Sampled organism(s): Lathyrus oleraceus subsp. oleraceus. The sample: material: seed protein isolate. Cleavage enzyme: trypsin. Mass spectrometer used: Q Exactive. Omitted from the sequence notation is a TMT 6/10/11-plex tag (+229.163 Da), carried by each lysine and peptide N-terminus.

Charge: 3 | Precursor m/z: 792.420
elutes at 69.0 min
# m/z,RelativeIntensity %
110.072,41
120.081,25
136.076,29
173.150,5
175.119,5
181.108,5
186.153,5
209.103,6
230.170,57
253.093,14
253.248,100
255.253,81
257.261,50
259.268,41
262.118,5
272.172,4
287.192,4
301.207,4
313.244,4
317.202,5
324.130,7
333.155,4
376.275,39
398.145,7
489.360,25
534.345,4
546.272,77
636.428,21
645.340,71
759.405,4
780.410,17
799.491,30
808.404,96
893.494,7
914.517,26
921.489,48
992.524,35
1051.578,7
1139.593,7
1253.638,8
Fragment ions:
ion	m/z
Imm-H	110.072
Imm-F	120.081
Imm-Y	136.076
AH-28 internal	181.108
AH internal	209.103
whole tag	230.170
HD internal	253.093
FN internal	262.118
b1	317.202
AHD internal	324.130
AFN internal	333.155
y1	376.275
y2	489.360
b4	546.272
y3	636.428
b5	645.340
a6	780.410
y4	799.491
b6	808.404
a7	893.494
y5	914.517
b7	921.489
b8	992.524
y6	1051.578
b9	1139.593
b10	1253.638
Plausible peptides:
- SGGDVYLAFNAHDYFLK: firm
PTMs: only the fixed ones
Elemental formula: C106[13C]8H165N23[15N]2O30
Intensity explained: 69%
Bonds covered: 14 of 16
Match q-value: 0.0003
Order taken from the database: G2-D4